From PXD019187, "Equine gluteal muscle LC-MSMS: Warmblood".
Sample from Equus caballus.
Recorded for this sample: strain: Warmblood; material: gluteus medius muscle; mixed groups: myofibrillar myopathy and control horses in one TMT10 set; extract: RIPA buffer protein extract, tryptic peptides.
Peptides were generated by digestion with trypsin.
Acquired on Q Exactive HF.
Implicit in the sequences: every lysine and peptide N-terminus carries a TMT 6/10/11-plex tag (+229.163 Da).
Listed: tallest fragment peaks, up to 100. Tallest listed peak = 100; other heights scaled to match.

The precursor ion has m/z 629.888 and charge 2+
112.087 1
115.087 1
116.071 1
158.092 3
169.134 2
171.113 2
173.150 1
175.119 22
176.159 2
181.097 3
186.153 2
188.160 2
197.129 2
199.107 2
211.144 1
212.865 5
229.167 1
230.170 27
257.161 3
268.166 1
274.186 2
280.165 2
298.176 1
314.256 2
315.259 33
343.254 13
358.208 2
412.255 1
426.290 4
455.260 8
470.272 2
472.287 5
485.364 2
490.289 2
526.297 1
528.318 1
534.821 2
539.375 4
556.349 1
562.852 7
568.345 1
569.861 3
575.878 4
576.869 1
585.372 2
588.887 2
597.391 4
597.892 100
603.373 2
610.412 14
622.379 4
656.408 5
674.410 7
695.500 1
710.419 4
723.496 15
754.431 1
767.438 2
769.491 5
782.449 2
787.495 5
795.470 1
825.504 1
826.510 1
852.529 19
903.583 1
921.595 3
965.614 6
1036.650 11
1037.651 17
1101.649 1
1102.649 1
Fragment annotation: 175.12 is y1; 274.19 is y2; 472.29 is y4; 585.37 is y5; 656.41 is y6; 769.49 is y7; 343.25 is b1; 490.29 is b2; 603.37 is b3; 674.41 is b4; 787.50 is b5; 158.09 is y1-17; 257.16 is y2-17; 358.21 is y3-17; 455.26 is y4-17; 568.35 is y5-17; 852.53 is y8-64; 426.29 is b2-64; 539.38 is b3-64; 610.41 is b4-64; 723.50 is b5-64; 921.60 is b7-64; 315.26 is a1; 597.89 is prec-64(2+); 280.17 is int PTV-18; 298.18 is int PTV; 112.09 is immonium R-17; 230.17 is tag ion
Leading candidate: IM(ox)LALPTVR [confident, 99%]
Modified residues: oxidation on M2
Molecular formula: C54[13C]4H104N13[15N]O14S
Monoisotopic mass: 1257.7682 Da
Intensity explained: 73%
Bond coverage: 7 of 8
Precursor neutral mass: 1257.761 Da
Order not fixed by the main ion series: P6-T7